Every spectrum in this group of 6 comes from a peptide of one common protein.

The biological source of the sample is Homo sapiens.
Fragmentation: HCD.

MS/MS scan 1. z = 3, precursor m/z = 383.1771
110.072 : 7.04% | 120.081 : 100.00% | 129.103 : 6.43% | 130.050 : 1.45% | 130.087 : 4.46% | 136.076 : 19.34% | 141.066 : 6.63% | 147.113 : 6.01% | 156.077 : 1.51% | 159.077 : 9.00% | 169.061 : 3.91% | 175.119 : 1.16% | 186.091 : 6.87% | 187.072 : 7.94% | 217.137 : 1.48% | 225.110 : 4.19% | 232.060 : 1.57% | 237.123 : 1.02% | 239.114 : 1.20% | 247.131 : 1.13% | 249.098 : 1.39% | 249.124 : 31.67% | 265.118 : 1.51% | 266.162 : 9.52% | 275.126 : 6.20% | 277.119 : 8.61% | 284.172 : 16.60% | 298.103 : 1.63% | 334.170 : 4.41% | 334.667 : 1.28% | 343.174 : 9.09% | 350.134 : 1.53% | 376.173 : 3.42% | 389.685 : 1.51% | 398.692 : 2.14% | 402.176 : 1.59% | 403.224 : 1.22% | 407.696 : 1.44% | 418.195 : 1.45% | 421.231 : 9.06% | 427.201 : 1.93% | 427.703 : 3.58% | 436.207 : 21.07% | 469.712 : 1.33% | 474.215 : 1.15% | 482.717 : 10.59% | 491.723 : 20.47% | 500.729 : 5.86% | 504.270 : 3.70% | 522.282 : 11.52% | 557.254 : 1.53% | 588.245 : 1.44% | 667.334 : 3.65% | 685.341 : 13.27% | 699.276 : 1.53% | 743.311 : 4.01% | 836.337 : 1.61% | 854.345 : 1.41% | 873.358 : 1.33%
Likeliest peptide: FEGEYTHHK, confident
Peak identities:
imm F: 120.081
a2+: 249.124
y7++: 436.207
y8-H2O++: 491.723
imm Y: 136.076
y2+: 284.172
y5+: 685.341
y4+: 522.282
y2-H2O+: 266.162
y5++: 343.174
y3+: 421.231
internal EG-CO: 159.077
b2+: 277.119
internal EG: 187.072
imm H: 110.072
y1-H2O+: 129.103
internal HH: 275.126
y1+: 147.113
y8++: 500.729
y1-NH3+: 130.087
y5-H2O++: 334.170
internal EG-H2O: 169.061
y4-H2O+: 504.270
y5-H2O+: 667.334
internal THH: 376.173
y6-H2O++: 398.692
y7-H2O++: 427.201
internal YTH: 402.176
internal GEY: 350.134
internal YT: 265.118
y6++: 407.696
y3-H2O+: 403.224
internal TH: 239.114
internal HH-CO: 247.131
internal YT-CO: 237.123

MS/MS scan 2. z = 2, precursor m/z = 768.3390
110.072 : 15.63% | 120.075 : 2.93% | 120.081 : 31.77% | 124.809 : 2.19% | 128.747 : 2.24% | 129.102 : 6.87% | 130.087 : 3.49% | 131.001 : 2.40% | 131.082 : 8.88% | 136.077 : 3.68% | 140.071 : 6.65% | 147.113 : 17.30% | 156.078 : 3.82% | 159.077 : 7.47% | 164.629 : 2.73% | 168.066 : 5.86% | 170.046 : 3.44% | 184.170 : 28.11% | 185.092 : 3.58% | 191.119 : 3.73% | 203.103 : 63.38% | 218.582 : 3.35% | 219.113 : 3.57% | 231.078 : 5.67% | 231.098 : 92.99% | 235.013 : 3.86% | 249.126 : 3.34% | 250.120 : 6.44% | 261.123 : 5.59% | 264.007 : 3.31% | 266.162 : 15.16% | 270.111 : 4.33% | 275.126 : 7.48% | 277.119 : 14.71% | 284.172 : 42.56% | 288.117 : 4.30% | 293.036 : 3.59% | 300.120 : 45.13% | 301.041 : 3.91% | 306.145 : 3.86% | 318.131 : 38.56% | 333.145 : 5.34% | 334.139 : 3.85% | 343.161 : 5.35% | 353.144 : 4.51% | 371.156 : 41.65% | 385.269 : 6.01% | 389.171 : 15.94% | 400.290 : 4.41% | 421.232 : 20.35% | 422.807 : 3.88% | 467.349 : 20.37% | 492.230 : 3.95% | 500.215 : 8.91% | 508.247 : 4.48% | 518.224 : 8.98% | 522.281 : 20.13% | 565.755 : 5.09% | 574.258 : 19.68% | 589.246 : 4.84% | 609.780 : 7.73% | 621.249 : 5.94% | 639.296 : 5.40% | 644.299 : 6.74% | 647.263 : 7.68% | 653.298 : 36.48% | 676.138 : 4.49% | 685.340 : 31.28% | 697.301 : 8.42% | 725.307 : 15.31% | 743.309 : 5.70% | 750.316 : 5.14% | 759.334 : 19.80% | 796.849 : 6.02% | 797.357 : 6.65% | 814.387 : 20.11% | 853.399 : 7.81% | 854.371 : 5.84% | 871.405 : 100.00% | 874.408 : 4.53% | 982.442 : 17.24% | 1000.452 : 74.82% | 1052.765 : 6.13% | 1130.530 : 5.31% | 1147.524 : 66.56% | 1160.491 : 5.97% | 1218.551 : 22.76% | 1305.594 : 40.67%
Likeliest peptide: TESAFEGEYTHHK, probable
Peak identities:
y7+: 871.405
b2+: 231.098
y8+: 1000.452
y9+: 1147.524
a2+: 203.103
b3-H2O+: 300.120
y2+: 284.172
b4-H2O+: 371.156
y11+: 1305.594
b3+: 318.131
y11++: 653.298
imm F: 120.081
y5+: 685.340
y10+: 1218.551
y3+: 421.232
y4+: 522.281
y6+: 814.387
precursor-H2O++: 759.334
y9++: 574.258
y1+: 147.113
y8-H2O+: 982.442
b4+: 389.171
imm H: 110.072
y2-H2O+: 266.162
internal FE: 277.119
b5-H2O+: 518.224
internal SA-CO: 131.082
y7-H2O+: 853.399
y10++: 609.780
b6-H2O+: 647.263
internal HH: 275.126
internal SA: 159.077
y1-H2O+: 129.102
y11-H2O++: 644.299
y6-NH3+: 797.357
y7-NH3+: 854.371
y9-NH3++: 565.755
internal SAF: 306.145
internal FEG: 334.139
internal AF-CO: 191.119
imm Y: 136.077
internal AF: 219.113
y1-NH3+: 130.087
internal FE-CO: 249.126

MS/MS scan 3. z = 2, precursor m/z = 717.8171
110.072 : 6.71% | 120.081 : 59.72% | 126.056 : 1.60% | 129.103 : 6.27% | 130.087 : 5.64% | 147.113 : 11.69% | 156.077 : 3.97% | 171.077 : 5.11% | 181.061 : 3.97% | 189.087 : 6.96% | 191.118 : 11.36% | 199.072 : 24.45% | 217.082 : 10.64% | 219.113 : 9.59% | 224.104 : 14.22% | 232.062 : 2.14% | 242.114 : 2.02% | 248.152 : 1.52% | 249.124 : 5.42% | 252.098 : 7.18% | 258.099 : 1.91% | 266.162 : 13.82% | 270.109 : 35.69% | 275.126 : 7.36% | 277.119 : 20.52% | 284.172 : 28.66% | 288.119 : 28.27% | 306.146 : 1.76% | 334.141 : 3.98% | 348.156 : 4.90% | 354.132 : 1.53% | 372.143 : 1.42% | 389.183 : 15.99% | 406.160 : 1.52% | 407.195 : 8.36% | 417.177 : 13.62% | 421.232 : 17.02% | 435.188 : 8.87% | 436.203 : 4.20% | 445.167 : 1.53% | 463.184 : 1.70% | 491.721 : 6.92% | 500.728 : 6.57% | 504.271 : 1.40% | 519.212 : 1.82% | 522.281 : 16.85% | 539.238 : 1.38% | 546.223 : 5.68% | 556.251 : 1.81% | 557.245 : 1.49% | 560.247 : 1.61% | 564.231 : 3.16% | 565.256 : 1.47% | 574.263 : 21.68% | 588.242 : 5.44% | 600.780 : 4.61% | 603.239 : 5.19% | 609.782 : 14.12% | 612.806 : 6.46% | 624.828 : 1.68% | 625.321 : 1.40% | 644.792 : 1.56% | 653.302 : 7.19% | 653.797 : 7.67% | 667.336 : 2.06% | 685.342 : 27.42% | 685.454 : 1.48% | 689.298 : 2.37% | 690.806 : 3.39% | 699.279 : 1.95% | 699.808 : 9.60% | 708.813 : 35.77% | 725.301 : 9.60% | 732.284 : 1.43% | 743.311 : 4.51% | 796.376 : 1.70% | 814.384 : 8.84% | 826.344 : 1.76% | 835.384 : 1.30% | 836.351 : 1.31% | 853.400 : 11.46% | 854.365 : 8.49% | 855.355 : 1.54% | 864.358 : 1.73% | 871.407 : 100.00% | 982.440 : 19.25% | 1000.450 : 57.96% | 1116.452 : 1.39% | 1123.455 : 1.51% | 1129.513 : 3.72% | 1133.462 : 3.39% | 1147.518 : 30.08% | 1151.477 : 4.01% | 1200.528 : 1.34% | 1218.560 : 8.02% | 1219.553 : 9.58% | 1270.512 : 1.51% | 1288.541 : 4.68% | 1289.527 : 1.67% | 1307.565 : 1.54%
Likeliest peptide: ESAFEGEYTHHK, confident
Peak identities:
y7+: 871.407
imm F: 120.081
y8+: 1000.450
precursor-H2O++: 708.813
b3-H2O+: 270.109
y9+: 1147.518
y2+: 284.172
b3+: 288.119
y5+: 685.342
b2-H2O+: 199.072
y9++: 574.263
internal FE: 277.119
y8-H2O+: 982.440
y3+: 421.232
y4+: 522.281
y10++: 609.782
y2-H2O+: 266.162
b4-H2O+: 417.177
y1+: 147.113
y7-H2O+: 853.400
internal AF-CO: 191.118
b2+: 217.082
internal AF: 219.113
y10+ M+1: 1219.553
b4+: 435.188
y6+: 814.384
a4+: 407.195
y10+: 1218.560
internal HH: 275.126
y11++: 653.302
a2+: 189.087
y8-H2O++: 491.721
imm H: 110.072
y8++: 500.728
y1-H2O+: 129.103
b5-H2O+: 546.223
y1-NH3+: 130.087
internal FE-CO: 249.124
b6-H2O+: 603.239
internal AFE: 348.156
y10-H2O++: 600.780
y7++: 436.203
b10+: 1151.477
internal FEG: 334.141
y9-H2O+: 1129.513
b10-H2O+: 1133.462
b5+: 564.231
y5-H2O+: 667.336
internal SAF: 306.146
y6-H2O+: 796.376
internal FEGE: 463.184
b11-H2O+: 1270.512
y9-H2O++: 565.256
b7-H2O+: 732.284
y4-H2O+: 504.271
internal YTHH: 539.238

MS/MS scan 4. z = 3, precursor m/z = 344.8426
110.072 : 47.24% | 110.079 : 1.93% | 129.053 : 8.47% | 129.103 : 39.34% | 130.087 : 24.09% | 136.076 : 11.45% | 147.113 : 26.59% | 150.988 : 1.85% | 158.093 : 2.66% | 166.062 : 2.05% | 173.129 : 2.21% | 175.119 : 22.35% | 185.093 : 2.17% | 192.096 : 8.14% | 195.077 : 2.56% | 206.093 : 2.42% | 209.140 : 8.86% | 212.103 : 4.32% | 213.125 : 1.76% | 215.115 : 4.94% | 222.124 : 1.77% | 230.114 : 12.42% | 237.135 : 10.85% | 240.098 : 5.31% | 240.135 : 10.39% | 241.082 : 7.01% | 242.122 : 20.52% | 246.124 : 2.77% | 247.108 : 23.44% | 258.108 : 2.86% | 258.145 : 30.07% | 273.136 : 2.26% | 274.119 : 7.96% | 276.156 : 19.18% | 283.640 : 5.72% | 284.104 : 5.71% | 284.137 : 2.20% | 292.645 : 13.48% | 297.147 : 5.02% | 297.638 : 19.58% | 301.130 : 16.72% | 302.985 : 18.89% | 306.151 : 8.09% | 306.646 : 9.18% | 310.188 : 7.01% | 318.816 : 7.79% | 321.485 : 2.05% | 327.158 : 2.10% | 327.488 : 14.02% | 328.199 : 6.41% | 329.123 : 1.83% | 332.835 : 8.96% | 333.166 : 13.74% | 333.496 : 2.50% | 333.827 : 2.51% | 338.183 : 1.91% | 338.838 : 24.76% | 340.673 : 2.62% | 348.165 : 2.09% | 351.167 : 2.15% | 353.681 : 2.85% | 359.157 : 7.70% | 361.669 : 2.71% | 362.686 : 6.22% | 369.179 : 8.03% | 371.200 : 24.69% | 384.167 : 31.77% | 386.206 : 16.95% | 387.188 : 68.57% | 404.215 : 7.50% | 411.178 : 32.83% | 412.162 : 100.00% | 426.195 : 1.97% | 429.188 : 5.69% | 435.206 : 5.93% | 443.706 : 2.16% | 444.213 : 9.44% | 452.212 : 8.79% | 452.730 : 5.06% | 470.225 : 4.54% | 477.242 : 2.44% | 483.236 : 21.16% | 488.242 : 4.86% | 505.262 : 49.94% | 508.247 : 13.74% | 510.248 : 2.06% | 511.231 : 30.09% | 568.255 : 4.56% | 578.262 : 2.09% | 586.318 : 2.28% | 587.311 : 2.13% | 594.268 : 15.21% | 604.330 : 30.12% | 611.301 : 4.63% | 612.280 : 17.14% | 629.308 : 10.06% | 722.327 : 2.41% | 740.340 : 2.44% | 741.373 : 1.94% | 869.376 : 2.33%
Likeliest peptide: QYHVTQEK, confident
Peak identities:
b3-NH3+: 412.162
y3-NH3+: 387.188
y4+: 505.262
imm H: 110.072
y1-H2O+: 129.103
b3-H2O+: 411.178
y5+: 604.330
b4-NH3+: 511.231
y2-H2O+: 258.145
y1+: 147.113
precursor-H2O+++: 338.838
y6++: 371.200
y1-NH3+: 130.087
y2+: 276.156
b5-NH3+: 612.280
y3-H2O+: 386.206
internal YH: 301.130
internal TQ: 230.114
imm Y: 136.076
internal HV: 237.135
b5+: 629.308
y7-NH3++: 444.213
b5-NH3++: 306.646
internal HV-CO: 209.140
b5-H2O++: 306.151
b2-H2O+: 274.119
internal TQE: 359.157
y3+: 404.215
y6-NH3++: 362.686
b3+: 429.188
internal QE-H2O: 240.098
y7++: 452.730
b5-H2O+: 611.301
internal TQ-H2O: 212.103
internal QE: 258.108
b6-NH3+: 740.340
b3-H2O++: 206.093
b7-NH3+: 869.376
y5-H2O+: 586.318
internal YH-CO: 273.136
b7++: 443.706
b4-H2O+: 510.248
internal HVT: 338.183

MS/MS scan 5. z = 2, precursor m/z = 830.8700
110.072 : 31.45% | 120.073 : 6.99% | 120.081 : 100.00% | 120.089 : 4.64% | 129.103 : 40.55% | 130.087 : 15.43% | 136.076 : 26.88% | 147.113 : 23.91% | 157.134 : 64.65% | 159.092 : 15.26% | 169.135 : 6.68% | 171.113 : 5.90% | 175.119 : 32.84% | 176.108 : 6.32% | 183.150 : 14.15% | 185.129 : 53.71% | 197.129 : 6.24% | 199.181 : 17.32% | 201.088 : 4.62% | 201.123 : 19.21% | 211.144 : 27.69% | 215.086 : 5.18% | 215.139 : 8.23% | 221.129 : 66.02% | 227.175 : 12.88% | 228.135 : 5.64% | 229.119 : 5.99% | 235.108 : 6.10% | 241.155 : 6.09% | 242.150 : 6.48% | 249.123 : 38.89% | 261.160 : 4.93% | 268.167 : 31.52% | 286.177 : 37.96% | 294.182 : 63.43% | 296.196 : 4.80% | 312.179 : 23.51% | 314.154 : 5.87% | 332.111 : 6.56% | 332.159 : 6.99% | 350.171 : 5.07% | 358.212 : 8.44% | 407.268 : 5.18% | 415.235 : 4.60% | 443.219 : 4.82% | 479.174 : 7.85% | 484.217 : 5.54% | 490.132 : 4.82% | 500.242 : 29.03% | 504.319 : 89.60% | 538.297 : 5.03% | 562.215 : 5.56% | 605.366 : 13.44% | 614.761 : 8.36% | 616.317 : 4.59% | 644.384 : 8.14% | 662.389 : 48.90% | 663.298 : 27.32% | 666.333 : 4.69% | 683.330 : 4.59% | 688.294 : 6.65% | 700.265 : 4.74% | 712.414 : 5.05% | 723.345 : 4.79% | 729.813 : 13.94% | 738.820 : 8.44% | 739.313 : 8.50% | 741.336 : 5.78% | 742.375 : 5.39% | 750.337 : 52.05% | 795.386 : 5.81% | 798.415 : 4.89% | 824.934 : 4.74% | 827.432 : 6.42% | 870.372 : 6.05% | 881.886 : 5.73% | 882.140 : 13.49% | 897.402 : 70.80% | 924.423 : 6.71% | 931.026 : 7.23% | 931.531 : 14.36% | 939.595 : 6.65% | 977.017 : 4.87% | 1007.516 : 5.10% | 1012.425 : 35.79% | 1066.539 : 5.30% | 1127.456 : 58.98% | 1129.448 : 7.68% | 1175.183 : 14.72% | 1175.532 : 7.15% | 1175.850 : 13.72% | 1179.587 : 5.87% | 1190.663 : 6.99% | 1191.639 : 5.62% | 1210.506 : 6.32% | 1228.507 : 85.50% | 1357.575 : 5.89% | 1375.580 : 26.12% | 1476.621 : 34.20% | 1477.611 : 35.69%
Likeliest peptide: AITFTDDFSYGMHR, probable
Peak identities:
imm F: 120.081
y10+: 1228.507
y7+: 897.402
internal TF-CO: 221.129
a2+: 157.134
y9+: 1127.456
b2+: 185.129
y6+: 750.337
internal TF: 249.123
b3+: 286.177
y8+: 1012.425
y12+: 1476.621
y1+: 175.119
b3-H2O+: 268.167
imm H: 110.072
y4+: 500.242
y5+: 663.298
imm Y: 136.076
y11+: 1375.580
y2+: 312.179
y12-H2O++: 729.813
y12++: 738.820
y10++: 614.761
internal IT: 215.139
internal TFT-H2O: 332.159
y11++: 688.294
internal TDD: 332.111
y10-H2O+: 1210.506
internal IT-H2O: 197.129
internal FS: 235.108
y11-H2O+: 1357.575
internal TFT: 350.171
y3+: 443.219
b4-H2O+: 415.235

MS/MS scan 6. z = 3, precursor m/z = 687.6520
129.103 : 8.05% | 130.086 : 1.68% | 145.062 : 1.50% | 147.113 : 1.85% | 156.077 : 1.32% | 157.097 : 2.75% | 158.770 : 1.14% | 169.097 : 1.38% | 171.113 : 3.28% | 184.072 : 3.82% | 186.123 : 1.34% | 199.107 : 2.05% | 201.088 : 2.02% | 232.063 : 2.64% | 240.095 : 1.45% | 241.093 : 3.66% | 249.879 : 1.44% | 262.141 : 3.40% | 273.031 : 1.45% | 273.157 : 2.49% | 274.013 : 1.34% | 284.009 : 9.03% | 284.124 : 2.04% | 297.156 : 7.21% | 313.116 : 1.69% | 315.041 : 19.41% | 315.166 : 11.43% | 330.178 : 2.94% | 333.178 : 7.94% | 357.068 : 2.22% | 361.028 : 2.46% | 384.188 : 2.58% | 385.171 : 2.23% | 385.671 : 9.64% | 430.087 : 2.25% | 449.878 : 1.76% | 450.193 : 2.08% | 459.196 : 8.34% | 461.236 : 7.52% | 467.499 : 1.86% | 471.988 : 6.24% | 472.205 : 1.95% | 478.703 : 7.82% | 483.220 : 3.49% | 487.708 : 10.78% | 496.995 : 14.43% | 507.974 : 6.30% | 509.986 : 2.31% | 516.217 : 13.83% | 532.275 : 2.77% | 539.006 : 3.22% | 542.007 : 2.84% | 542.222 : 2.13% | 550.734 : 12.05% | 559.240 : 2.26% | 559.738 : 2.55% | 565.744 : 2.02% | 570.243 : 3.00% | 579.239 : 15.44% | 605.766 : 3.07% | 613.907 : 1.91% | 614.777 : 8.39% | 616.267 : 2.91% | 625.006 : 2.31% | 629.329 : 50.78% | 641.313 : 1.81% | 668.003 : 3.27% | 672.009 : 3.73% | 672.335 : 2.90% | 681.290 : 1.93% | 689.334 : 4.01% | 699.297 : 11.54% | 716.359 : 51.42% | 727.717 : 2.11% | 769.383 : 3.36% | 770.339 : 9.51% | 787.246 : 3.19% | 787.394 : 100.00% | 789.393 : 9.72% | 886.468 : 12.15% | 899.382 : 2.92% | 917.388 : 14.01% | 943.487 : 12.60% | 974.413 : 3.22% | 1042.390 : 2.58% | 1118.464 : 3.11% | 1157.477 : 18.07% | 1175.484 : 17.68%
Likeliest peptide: TPADSSGTAEGGSGVASPAQADK, confident
Peak identities:
y8+: 787.394
y7+: 716.359
y6+: 629.329
b14-H2O+: 1157.477
b14+: 1175.484
b10+: 917.388
y10+: 943.487
y9+: 886.468
b8-H2O+: 699.297
y6++: 315.166
b9-H2O+: 770.339
y1-H2O+: 129.103
y3+: 333.178
y4+: 461.236
internal PAQ: 297.156
internal PAQAD: 483.220
y2+: 262.141
y8-H2O+: 769.383
a2+: 171.113
b11+: 974.413
b13+: 1118.464
b10-H2O+: 899.382
b7+: 616.267
y5+: 532.275
internal GV: 157.097
internal SPAQ: 384.188
b6+: 559.240
b4+: 385.171
b2+: 199.107
internal PAD: 284.124
internal AE: 201.088
b5+: 472.205
y1+: 147.113
y1-NH3+: 130.086
internal SG: 145.062
internal PA: 169.097

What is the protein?
Methionine-R-sulfoxide reductase B3 (MSRB3, Q8IXL7).

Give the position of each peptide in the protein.
QYHVTQEK (58-65), TESAFEGEYTHHK (67-79), ESAFEGEYTHHK (68-79), FEGEYTHHK (71-79), AITFTDDFSYGMHR (117-130), TPADSSGTAEGGSGVASPAQADK (167-189).

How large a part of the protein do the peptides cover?
58/192 residues (30%).